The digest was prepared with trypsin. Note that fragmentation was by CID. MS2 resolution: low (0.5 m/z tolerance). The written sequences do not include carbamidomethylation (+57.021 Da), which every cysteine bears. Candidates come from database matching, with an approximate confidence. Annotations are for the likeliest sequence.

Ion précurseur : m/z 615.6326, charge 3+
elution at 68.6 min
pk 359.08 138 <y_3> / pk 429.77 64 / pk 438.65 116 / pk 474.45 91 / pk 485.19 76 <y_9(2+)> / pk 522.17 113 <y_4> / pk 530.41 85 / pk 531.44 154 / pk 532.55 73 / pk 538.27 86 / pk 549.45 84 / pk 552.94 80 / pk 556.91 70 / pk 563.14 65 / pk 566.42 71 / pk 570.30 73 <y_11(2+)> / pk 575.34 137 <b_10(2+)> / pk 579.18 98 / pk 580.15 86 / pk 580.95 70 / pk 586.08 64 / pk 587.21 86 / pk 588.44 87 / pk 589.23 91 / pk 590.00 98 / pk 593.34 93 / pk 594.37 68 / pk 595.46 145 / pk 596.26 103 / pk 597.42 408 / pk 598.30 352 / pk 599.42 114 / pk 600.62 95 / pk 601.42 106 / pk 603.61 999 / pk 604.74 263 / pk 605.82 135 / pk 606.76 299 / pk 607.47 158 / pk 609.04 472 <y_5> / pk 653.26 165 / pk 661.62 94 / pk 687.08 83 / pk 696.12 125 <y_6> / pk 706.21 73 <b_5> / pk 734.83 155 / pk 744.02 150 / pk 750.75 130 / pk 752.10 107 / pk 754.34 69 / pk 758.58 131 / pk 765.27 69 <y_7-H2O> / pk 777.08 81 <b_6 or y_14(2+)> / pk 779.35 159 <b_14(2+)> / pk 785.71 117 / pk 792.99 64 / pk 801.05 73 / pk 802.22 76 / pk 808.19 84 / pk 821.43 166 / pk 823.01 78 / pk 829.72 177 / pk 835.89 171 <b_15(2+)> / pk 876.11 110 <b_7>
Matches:
  QYVWEAVADSSSYAIR | 90%
Chemical formula: C83H121N21O27 | Precursor mass error: +1.0 ppm